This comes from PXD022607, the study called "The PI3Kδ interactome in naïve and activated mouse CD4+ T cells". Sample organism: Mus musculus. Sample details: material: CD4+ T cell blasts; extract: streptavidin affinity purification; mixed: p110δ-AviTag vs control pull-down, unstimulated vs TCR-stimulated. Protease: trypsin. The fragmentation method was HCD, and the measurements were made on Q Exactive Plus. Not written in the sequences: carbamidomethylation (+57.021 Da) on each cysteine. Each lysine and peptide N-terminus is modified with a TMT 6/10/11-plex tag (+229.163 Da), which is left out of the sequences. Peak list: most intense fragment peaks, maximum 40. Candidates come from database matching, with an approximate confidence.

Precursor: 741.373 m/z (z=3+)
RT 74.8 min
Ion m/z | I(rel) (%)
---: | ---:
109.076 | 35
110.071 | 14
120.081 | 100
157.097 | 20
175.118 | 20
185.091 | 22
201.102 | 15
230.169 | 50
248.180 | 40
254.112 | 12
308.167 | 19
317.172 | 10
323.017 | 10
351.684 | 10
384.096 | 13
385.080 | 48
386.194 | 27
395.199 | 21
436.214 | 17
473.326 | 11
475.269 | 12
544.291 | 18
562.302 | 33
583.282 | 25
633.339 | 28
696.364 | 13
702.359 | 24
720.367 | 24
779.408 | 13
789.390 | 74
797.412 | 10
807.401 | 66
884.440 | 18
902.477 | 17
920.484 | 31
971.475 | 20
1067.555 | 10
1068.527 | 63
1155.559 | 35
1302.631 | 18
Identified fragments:
y1	175.118
y4	436.214
y5	583.282
y6	696.364
y7	797.412
y8	884.440
y9	971.475
y10	1068.527
y11	1155.559
y12	1302.631
b3	475.269
b4	562.302
b5	633.339
b6	720.367
b7	807.401
b8	920.484
b9	1067.555
y7-18	779.408
b4-18	544.291
b6-18	702.359
b7-18	789.390
b8-18	902.477
internal SP-28	157.097
internal SP	185.091
immonium F	120.081
intact tag	230.169
Interpretation: SASSASSLFSPSSTLFSSSR
ID confidence: 0.99
Modified residues: only the fixed ones
Formula: C92[13C]4H153N24[15N]O35
Monoisotopic mass: 2221.1065 Da
Taxon: Mus musculus
Observed mass: 2221.097 Da